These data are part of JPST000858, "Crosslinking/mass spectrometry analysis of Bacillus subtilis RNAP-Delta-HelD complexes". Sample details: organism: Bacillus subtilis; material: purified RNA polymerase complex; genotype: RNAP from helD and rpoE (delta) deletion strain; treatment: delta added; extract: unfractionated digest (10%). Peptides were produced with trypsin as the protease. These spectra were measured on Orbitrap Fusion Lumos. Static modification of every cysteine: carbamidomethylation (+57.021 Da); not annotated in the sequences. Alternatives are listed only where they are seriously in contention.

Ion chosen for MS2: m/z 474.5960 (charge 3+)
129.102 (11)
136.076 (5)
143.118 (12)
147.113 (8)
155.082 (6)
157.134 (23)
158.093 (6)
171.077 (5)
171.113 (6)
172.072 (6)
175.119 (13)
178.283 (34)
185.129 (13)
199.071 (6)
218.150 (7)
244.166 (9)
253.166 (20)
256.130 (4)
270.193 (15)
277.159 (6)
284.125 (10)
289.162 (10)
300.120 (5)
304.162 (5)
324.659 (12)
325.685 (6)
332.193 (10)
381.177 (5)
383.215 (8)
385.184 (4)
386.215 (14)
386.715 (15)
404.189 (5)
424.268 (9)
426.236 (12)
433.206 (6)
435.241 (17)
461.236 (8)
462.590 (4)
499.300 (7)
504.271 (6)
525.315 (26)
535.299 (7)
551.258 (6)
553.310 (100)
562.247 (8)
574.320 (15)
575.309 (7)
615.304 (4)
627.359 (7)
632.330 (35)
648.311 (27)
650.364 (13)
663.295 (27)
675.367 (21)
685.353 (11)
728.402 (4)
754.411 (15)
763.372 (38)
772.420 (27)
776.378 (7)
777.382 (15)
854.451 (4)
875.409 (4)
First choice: LRPGEPPTLENAK
Est. probability: 99%
Also possible: none in contention
Calculated mass: 1420.7674 Da | Intensity explained: 49% | Backbone bonds with an ion: 10 of 12 | Neutral mass: 1420.766 Da | Stretches of unproven order: L1-R2, P3-G4
Marked peaks: y1 at 147.113; y2 at 218.150; y3 at 332.193; y4 at 461.236; y5 at 574.320; y6 at 675.367; y7 at 772.420; y7++ at 386.715; y8++ at 435.241; b2 at 270.193; b4 at 424.268; b5 at 553.310; b5++ at 277.159; b6 at 650.364; b6++ at 325.685; y1-H2O at 129.102; y7-H2O at 754.411; y8-H2O++ at 426.236; b2-NH3 at 253.166; b3-H2O++ at 175.119; b5-H2O at 535.299; a5 at 525.315; int PG at 155.082; int PGE at 284.125; int PGEP at 381.177